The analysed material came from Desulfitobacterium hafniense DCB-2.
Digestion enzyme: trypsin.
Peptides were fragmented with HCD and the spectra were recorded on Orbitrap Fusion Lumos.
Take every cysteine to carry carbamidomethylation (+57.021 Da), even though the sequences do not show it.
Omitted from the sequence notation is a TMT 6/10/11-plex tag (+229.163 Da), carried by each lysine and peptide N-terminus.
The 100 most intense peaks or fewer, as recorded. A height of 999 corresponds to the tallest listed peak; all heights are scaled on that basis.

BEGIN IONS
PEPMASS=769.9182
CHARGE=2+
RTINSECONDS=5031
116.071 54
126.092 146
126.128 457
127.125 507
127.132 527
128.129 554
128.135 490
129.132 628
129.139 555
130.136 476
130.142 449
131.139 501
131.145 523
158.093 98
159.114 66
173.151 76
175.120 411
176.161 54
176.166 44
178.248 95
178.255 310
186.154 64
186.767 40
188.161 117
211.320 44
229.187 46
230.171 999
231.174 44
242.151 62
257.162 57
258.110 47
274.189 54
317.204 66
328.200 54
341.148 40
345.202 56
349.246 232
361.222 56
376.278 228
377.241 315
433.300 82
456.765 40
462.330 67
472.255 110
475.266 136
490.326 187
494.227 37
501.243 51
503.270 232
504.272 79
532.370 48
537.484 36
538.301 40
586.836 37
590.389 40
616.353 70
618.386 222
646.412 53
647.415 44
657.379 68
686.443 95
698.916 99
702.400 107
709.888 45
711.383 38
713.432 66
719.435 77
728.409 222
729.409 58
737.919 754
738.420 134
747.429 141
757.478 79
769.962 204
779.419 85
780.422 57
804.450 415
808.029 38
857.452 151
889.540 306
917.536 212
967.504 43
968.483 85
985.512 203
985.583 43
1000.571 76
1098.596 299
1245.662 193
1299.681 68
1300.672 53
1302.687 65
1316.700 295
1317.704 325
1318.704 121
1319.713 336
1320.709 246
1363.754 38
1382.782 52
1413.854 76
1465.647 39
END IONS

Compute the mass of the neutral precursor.
Result 1537.822 Da; calc: (m/z − 1.00728) × 2.

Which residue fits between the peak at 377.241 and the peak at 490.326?
A residue mass of 113.084, that of leucine or isoleucine (L/I), matches the observed gap of 113.085.

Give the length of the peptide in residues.
11 residues long.

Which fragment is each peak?
y1 +R = 175.120 | y2 +V = 274.189 | y3 +S = 361.222 | y4 +N = 475.266 | b1 +F = 377.241 | b2 +L = 490.326 | b3 +Q = 618.386 | b4 +E = 747.429 | b5 +G = 804.450 | b6 +I = 917.536 | y1-NH3 = 158.093 | y2-NH3 = 257.162 | y7-CH4SO = 728.409 | y8-CH4SO = 857.452 | y9-CH4SO = 985.512 | y10-CH4SO = 1098.596 | b7-CH4SO = 1000.571 | a1 = 349.246 | a2 = 462.330 | a3 = 590.389 | a4 = 719.435 | a6 = 889.540 | prec-CH4SO^2+ = 737.919 | cleaved tag = 230.171 | tag reporter = 126.128 | tag reporter = 127.125 | tag reporter = 127.132 | tag reporter = 128.129 | tag reporter = 128.135 | tag reporter = 129.132 | tag reporter = 129.139 | tag reporter = 130.136 | tag reporter = 130.142 | tag reporter = 131.139 | tag reporter = 131.145 | cleaved tag M+1 = 231.174 | y7-CH4SO M+1 = 729.409 | prec-CH4SO^2+ M+1 = 738.420

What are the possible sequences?
* FLQEGIM(ox)NSVR | high, 99%
Probable co-eluting peptide: SADIYLNGVK/2 at m/z 769.46, with y1 = 376.278 | b3 = 503.270 | y3 = 532.370 | b4 = 616.353 | y4 = 646.412 | b5 = 779.419